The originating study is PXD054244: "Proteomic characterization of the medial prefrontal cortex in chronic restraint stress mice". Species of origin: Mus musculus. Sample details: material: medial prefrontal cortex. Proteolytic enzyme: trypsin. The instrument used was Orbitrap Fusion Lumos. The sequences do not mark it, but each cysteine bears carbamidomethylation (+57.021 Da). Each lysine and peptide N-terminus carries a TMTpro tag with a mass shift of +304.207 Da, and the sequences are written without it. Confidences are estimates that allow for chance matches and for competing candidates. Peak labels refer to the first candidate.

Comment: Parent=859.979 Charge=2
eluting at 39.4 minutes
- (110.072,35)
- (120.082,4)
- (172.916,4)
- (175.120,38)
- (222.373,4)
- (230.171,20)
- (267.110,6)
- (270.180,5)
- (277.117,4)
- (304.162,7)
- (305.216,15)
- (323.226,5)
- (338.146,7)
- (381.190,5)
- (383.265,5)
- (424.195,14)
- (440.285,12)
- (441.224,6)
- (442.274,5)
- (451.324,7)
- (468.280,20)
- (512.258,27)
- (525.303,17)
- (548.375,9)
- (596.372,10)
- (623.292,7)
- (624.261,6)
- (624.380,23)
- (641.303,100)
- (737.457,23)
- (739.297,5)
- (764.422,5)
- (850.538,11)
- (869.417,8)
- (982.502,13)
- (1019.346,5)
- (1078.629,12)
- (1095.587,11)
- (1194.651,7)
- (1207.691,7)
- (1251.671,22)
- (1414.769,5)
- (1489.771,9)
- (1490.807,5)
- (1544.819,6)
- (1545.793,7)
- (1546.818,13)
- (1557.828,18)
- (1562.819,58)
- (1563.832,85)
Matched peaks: 175.12 = y1 +R, 304.16 = y2 +E, 441.22 = y3 +H, 512.26 = y4 +A, 641.30 = y5 +E, 869.42 = y7 +LD, 982.50 = y8 +I, 1095.59 = y9 +I, 1194.65 = y10 +V, 1251.67 = y11 +G, 468.28 = b1 +Y, 525.30 = b2 +G, 737.46 = b4 +VI, 850.54 = b5 +I, 1207.69 = b8 +LDE, 1544.82 = b11 +AHE, 424.20 = y3-NH3, 623.29 = y5-H2O, 739.30 = y6-NH3, 440.29 = a1, 596.37 = a3, 267.11 = int. HE, 270.18 = int. GVI, 338.15 = int. EAH, 383.27 = int. GVII, 110.07 = immonium H, 305.22 = tag ion
First choice: YGVIILDEAHER 99%
Molecular formula: C71[13C]7H124N18[15N]2O23; Calculated monoisotopic mass: 1717.9324 Da; Cleavages seen: 10 of 11; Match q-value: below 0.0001; Source protein: ATP-dependent RNA helicase DHX15 (Dhx15, O35286); Residues: 254-265; Neutral mass: 1717.943 Da; Residues whose order the peaks leave open: L6-D7